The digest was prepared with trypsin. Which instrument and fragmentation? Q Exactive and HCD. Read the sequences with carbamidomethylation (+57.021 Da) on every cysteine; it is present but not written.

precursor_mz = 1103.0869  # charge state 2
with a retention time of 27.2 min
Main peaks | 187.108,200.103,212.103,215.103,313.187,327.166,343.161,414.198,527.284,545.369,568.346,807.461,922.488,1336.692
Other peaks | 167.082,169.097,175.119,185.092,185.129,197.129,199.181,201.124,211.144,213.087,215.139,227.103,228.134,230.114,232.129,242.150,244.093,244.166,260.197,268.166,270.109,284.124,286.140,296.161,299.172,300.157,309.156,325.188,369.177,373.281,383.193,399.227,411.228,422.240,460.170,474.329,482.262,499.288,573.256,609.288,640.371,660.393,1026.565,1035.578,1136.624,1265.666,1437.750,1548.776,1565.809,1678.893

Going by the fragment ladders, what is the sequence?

At charge 2+, a precursor m/z of 1103.0869 gives a neutral mass of 2204.159 Da.

Here is the y series, read from the C-terminus and starting from water plus a proton (19.018):
y2 260.197: +241.179 = possibly K + L/I
y3 373.281: +113.084 = L/I
y4 474.329: +101.048 = T
y5 545.369: +71.040 = A
y6 660.393: +115.024 = D
y7 807.461: +147.068 = F
y8 922.488: +115.027 = D
y9 1035.578: +113.090 = L/I
y10 1136.624: +101.046 = T
y11 1265.666: +129.042 = E
y12 1336.692: +71.026 = A
y13 1437.750: +101.058 = T
y14 1565.809: +128.059 = Q
y15 1678.893: +113.084 = L/I
From the last y ion up to MH+: 526.27 = a stretch that the mass alone does not identify

b ladder as read from the N-terminus, with a proton (1.007) as the base:
b2 215.103: +214.096 = possibly D + V
b3 343.161: +128.058 = Q
b4 414.198: +71.037 = A
b5 527.284: +113.086 = L/I
b6 640.371: +113.087 = L/I

Partial sequence: <214.096>QALLQTAETLDFDATL<241.179>. Read L as L or I.

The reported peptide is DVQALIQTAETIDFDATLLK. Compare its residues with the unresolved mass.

214.096 Da is DV, whose residues add up to 214.095.
241.179 Da is LK, whose residues add up to 241.179.
Calculated mass 2204.158 Da; observed 2204.159 Da.

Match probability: 99%
Assigned peaks: 185.13 = internal AL, 187.11 = a2, 197.13 = internal TI-H2O, 200.10 = internal QA, 212.10 = internal QT-H2O, 215.10 = b2, 215.14 = internal TI, 228.13 = internal VQ, 230.11 = internal QT, 242.15 = internal IQ, 260.20 = y2, 299.17 = internal VQA, 313.19 = internal QAL, 343.16 = b3, 373.28 = y3, 414.20 = b4, 474.33 = y4, 499.29 = a5, 527.28 = b5, 545.37 = y5, 640.37 = b6, 660.39 = y6, 807.46 = y7, 922.49 = y8, 1035.58 = y9, 1136.62 = y10, 1265.67 = y11, 1336.69 = y12, 1437.75 = y13, 1548.78 = y14-NH3, 1565.81 = y14, 1678.89 = y15